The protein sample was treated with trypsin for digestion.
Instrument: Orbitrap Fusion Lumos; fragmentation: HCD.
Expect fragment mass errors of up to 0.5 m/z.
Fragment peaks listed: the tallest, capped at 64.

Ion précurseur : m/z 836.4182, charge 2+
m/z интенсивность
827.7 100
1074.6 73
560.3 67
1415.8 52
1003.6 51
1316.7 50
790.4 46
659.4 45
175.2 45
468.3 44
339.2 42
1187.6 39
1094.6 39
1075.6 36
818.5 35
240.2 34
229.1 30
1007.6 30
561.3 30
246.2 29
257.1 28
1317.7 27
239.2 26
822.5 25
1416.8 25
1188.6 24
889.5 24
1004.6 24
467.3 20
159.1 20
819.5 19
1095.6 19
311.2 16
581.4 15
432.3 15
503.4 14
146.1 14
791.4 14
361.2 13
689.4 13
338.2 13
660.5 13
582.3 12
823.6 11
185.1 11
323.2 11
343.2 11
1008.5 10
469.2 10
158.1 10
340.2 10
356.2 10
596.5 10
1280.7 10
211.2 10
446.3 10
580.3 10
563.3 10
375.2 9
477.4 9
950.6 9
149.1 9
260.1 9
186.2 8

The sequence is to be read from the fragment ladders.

Charge 2+ and m/z 836.4182 put the neutral mass of the precursor at 1670.822 Da.

Take water plus a proton (19.018) as the start and read the y series from the C-terminus:
y1 175.2: +156.2 = R
y? 361.2: +186.0 = possibly W, or A + D, or E + G, or S + V (order not shown)
y? 432.3: +71.1 = A
y? 561.3: +129.0 = E
y? 689.4: +128.1 = K/Q
y? 790.4: +101.0 = T
y? 889.5: +99.1 = V
y? 1003.6: +114.1 = N
y? 1074.6: +71.0 = A
y? 1187.6: +113.0 = L/I
y? 1316.7: +129.1 = E
y? 1415.8: +99.1 = V
Taking the last y ion from MH+ leaves 256.0 = a mass that would fit K/Q + K/Q

In the b series, reading runs from the N-terminus and begins at a proton (1.007):
b2 257.1: +256.1 = a mass that would fit K/Q + K/Q
b3 356.2: +99.1 = V

Putting the steps together: {256.1}VELANVT(K/Q)EA{186.0}R. This is not a full sequence. I and L are not distinguished.

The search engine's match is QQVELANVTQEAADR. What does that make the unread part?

- QQ: calculated 256.117, observed 256.1
- AD: calculated 186.064, observed 186.0
Calculated mass 1670.822 Da; observed 1670.822 Da.

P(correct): 99%
Assignments: 175.2 [y1], 361.2 [y3], 432.3 [y4], 561.3 [y5], 689.4 [y6], 790.4 [y7], 889.5 [y8], 1003.6 [y9], 1074.6 [y10], 1187.6 [y11], 1316.7 [y12], 1415.8 [y13], 257.1 [b2], 356.2 [b3], 158.1 [y1-NH3], 343.2 [y3-H2O], 239.2 [b2-H2O], 240.2 [b2-NH3], 338.2 [b3-H2O], 339.2 [b3-NH3], 467.3 [b4-H2O], 468.3 [b4-NH3], 580.3 [b5-H2O], 581.4 [b5-NH3], 1094.6 [b10-NH3], 229.1 [a2], 827.7 [precursor-H2O++], 469.2 [b4-NH3 iso1], 791.4 [y7 iso1], 1004.6 [y9 iso1], 1075.6 [y10 iso1], 1095.6 [b10-NH3 iso1], 1188.6 [y11 iso1], 1317.7 [y12 iso1], 1416.8 [y13 iso1]